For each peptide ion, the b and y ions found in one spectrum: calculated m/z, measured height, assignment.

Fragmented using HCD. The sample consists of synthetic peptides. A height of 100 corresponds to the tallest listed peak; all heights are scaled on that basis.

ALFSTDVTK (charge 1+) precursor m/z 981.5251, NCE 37
185.128 43 b2
248.160 84 y2
332.197 87 b3
347.229 70 y3
419.229 29 b4
462.256 95 y4
563.304 67 y5
635.304 100 b6
650.336 82 y6
734.372 29 b7
797.404 80 y7

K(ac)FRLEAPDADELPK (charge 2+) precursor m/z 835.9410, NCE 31
147.113 10 y1
244.166 100 y2
357.250 7 y3
474.282 2 b3
486.292 8 y4
500.267 6 b8++
535.785 5 b9++
587.366 2 b4
593.299 17 b10++
657.820 8 b11++
672.356 6 y6
716.409 12 b5
787.446 22 b6
884.436 3 y8
955.473 2 y9
999.526 26 b8
1070.563 7 b9
1185.590 35 b10
1314.632 59 b11
1427.717 51 b12

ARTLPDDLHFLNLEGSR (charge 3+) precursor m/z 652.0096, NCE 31
175.119 6 y1
319.172 14 y3
385.196 2 b7++
442.277 5 b4
448.215 11 y4
510.267 65 b9++
536.780 32 y9++
561.299 12 y5
583.801 27 b10++
593.322 19 y10++
640.343 12 b11++
650.836 4 y11++
654.357 16 b6
675.342 45 y6
697.365 10 b12++
753.907 5 b13++
756.876 9 y13++
769.384 100 b7
788.426 65 y7
818.428 2 b14++
882.468 82 b8
935.495 91 y8
1019.527 7 b9
1072.553 8 y9